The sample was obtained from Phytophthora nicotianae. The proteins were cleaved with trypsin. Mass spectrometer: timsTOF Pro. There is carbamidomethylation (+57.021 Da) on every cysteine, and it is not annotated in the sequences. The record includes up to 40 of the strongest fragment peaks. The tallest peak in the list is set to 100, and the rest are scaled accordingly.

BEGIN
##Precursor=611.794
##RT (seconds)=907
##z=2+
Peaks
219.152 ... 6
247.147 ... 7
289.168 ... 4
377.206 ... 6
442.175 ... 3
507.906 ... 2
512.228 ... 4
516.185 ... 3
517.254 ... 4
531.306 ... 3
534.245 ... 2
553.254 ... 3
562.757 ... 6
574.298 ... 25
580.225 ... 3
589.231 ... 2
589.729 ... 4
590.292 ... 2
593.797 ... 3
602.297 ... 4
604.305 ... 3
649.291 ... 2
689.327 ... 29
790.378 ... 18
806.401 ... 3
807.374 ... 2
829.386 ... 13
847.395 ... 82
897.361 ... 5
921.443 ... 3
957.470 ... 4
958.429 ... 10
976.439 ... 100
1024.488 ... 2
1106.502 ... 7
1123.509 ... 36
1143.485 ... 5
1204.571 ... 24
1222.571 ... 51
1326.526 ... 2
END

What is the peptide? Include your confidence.
VFEGTDGIDNR
Probability correct: 99%
Alternatives: nothing close

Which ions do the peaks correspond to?
y9 (976.439) | y8 (847.395) | precursor (1222.571) | y10 (1123.509) | y6 (689.327) | y5 (574.298) | y7 (790.378) | y8-H2O (829.386) | y9-H2O (958.429) | b2 (247.147) | a2 (219.152) | y2 (289.168) | y10-H2O²⁺ (553.254) | b6 (649.291)

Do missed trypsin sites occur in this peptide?
It has none.

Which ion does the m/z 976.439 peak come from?
The peak at m/z 976.439 is assigned to y9, which represents the last 9 residues (EGTDGIDNR), charge 1+.

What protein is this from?
Vacuolar proton pump subunit B (L916_09363, W2J0F8), residues 78 to 88 (not unique: other genes encoding it, 1).

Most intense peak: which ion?
The peak at m/z 976.439 comes from y9, that is, the last 9 residues (EGTDGIDNR), charge 1+.